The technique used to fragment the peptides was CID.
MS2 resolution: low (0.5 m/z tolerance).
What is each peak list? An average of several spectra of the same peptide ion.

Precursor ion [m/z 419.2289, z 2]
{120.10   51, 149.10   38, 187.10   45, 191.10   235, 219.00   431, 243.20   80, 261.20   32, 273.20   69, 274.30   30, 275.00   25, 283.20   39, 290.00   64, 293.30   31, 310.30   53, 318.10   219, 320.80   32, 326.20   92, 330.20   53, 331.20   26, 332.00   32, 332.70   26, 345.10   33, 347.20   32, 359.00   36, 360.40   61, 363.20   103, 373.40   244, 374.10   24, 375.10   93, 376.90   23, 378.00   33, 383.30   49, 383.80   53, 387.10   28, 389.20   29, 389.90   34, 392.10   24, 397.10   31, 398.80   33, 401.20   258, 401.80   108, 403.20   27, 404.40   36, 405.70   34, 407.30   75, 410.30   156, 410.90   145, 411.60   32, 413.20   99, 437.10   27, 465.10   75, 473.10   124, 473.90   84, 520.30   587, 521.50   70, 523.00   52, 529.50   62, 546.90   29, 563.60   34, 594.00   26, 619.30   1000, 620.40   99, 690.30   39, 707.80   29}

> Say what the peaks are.
373.40 is y3; 520.30 is y4; 619.30 is y5; 219.00 is b2; 318.10 is b3; 465.10 is b4; 690.30 is b6; 191.10 is a2; 410.30 is parent-H2O++; 120.10 is immonium F; 620.40 is y5 M+1

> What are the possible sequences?
  AFVFPKE, 95%

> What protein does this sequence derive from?
C-reactive protein (CRP, P02741), residues 26 to 32.

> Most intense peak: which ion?
The identity of the m/z 619.30 peak is y5: the last 5 residues (VFPKE), charge 1+.

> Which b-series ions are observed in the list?
b2, b3, b4 and b6.